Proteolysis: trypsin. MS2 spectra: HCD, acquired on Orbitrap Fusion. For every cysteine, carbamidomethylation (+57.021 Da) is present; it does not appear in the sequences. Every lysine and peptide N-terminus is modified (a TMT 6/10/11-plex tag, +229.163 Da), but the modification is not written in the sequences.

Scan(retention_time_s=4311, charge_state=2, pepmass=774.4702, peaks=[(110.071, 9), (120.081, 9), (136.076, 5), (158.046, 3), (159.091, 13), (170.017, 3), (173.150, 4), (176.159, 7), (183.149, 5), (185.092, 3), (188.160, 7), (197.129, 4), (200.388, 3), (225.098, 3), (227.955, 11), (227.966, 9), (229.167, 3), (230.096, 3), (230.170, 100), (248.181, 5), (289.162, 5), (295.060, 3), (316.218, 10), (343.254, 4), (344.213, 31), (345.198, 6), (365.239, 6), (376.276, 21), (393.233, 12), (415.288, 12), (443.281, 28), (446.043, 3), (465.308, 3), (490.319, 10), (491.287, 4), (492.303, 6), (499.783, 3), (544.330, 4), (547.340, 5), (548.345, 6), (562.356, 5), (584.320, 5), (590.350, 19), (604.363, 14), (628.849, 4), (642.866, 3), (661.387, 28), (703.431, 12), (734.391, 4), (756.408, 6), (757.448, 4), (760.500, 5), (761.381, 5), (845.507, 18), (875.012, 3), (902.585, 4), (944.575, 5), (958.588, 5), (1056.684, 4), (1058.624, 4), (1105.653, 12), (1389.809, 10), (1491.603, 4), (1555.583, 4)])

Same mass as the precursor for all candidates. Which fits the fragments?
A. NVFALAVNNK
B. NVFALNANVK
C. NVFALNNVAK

Candidate A, NVFALAVNNK. Matched ions (b and y): 13 for A, 7 for B and 7 for C.

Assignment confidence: high, 99%
Assignments: 120.081 is Imm-F, 230.170 is intact tag, 316.218 is a1, 344.213 is b1, 376.276 is y1, 415.288 is a2, 443.281 is b2, 490.319 is y2, 562.356 is a3, 590.350 is b3, 604.363 is y3, 661.387 is b4, 703.431 is y4, 757.448 is b5-NH3, 845.507 is b6, 944.575 is b7, 958.588 is y7, 1058.624 is b8, 1105.653 is y8